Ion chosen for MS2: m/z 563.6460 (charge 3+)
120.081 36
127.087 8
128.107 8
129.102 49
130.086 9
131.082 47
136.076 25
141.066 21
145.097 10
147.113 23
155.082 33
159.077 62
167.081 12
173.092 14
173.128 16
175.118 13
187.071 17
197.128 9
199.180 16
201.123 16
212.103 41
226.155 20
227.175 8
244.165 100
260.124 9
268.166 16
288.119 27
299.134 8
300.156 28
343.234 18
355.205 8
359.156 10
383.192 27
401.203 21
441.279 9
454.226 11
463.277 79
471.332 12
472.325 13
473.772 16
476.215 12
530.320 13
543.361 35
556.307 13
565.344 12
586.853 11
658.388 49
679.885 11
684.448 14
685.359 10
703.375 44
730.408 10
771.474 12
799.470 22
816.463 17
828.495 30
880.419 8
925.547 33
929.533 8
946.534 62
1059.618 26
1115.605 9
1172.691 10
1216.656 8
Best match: ASATGELIFDNVKVPK (0.99)
PTMs: none; Molecular formula: C76H125N19O24; Calculated mass: 1687.9145 Da; Share of listed intensity explained: 61%; Measured neutral mass: 1687.916 Da; Residues the ladder does not order: A1-S2, G5-E6, N11-V12
Identified fragments: 120.081 is F immonium, 129.102 is y1-H2O, 130.086 is y1-NH3, 131.082 is a2, 141.066 is b2-H2O, 145.097 is AT-CO internal, 147.113 is y1, 155.082 is AT-H2O internal, 159.077 is b2, 173.092 is AT internal, 187.071 is GE internal, 197.128 is VP internal, 199.180 is LI-CO internal, 212.103 is b3-H2O, 226.155 is y2-H2O, 227.175 is LI internal, 244.165 is y2, 260.124 is SAT internal, 288.119 is TGE internal, 300.156 is GEL internal, 343.234 is y3, 359.156 is ATGE internal, 401.203 is TGEL internal, 441.279 is NVKV internal, 471.332 is y4, 473.772 is y8++, 476.215 is FDNV internal, 530.320 is y9++, 586.853 is y10++, 679.885 is y12++, 684.448 is y6, 730.408 is y13++, 799.470 is y7, 946.534 is y8, 1059.618 is y9, 1172.691 is y10

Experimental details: The biological material was derived from Maribacter sp. MAR_2009_72. Conditions of this sample: strain: MAR_2009_72 (DSM 29384); material: cells; medium: HaHa_100V with 0.3 g/L casamino acids; treatment: galactose; dose: 2 g/L; time: harvest at OD600 0.25. The digestion used trypsin. Instrument: Q Exactive HF (fragmentation by HCD).